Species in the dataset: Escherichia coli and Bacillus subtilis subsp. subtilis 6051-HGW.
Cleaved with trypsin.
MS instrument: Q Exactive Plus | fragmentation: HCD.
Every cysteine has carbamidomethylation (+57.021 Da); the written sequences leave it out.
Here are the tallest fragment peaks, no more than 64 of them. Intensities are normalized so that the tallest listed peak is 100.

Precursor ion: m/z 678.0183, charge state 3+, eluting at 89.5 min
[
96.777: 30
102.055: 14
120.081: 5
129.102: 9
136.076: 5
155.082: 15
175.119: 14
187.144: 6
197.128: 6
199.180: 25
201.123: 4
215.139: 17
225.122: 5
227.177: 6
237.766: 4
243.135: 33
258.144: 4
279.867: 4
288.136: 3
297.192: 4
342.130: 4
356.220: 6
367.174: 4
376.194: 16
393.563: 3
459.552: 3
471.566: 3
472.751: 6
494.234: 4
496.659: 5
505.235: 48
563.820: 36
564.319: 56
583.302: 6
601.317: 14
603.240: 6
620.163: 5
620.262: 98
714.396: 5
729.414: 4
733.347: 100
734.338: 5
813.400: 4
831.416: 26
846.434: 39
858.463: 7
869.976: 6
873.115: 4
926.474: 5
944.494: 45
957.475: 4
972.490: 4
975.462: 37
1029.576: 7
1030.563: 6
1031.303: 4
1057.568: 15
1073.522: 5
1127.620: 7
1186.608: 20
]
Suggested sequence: LTEKETEILEILDENSR
Est. probability: 0.99
PTMs: none; Formula: C86H146N22O34; Calculated mass: 2031.0372 Da; Precursor error: -2.0 ppm; Cleavages seen: 11 of 16; Organism: Bacillus subtilis; Neutral mass: 2031.033 Da
Assigned peaks: [(102.06, "imm. E"), (175.12, "y1"), (187.14, "a2"), (197.13, "b2-H2O"), (199.18, "internal IL-CO"), (215.14, "b2"), (225.12, "internal EI-H2O"), (227.18, "internal IL"), (243.14, "internal EI"), (258.14, "internal EK"), (356.22, "internal EIL"), (367.17, "y6++"), (376.19, "y3"), (472.75, "b8++"), (505.24, "y4"), (583.30, "b5-H2O"), (601.32, "b5"), (603.24, "y5-NH3"), (620.26, "y5"), (733.35, "y6"), (813.40, "b7-H2O"), (831.42, "b7"), (846.43, "y7"), (926.47, "b8-H2O"), (944.49, "b8"), (957.48, "y8-H2O"), (975.46, "y8"), (1029.58, "a9"), (1057.57, "b9"), (1186.61, "b10")]